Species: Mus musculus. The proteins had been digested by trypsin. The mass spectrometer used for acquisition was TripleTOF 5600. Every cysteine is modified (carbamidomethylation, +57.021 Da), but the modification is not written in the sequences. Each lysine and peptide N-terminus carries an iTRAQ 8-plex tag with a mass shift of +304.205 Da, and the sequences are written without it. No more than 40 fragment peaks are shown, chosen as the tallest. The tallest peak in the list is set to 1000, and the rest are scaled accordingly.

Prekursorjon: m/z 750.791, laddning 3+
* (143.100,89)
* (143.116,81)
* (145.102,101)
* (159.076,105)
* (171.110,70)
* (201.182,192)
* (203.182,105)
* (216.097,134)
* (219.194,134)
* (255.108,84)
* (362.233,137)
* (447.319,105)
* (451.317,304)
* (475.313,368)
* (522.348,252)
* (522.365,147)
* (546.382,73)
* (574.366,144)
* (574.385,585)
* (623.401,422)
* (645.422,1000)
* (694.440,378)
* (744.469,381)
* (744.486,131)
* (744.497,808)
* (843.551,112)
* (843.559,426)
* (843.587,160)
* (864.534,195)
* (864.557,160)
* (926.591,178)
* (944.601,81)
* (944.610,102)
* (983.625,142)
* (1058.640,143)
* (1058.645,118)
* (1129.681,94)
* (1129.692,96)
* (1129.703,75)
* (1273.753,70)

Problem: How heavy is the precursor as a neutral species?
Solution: By the relation M = (m/z − 1.00728) × 3, M is 2249.351 Da.

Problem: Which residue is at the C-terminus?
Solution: K, lysine.

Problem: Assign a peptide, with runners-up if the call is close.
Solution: GLVAVVTGGASGLGLATAK (0.99)

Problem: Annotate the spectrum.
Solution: {"645.422": "b4", "744.497": "b5", "574.385": "b3", "843.559": "b6", "623.401": "y3", "694.440": "y4", "475.313": "b2", "451.317": "y1", "522.348": "y2", "926.591": "b7-H2O", "864.557": "y6", "983.625": "b8-H2O", "362.233": "b1", "216.097": "TGG internal", "1058.645": "b9", "447.319": "a2", "159.076": "TG internal", "944.610": "b7", "1129.692": "b10", "546.382": "a3", "1273.753": "b12"}

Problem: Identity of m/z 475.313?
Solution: m/z 475.313 is b2: the first 2 residues (GL), charge 1+.

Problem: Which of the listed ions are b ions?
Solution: b1, b2, b3, b4, b5, b6, b7, b9, b10 and b12.

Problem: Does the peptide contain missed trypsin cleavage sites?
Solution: No missed sites.

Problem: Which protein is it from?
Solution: 3-hydroxyacyl-CoA dehydrogenase type-2 (Hsd17b10, A2AFQ2), residues 10 to 28.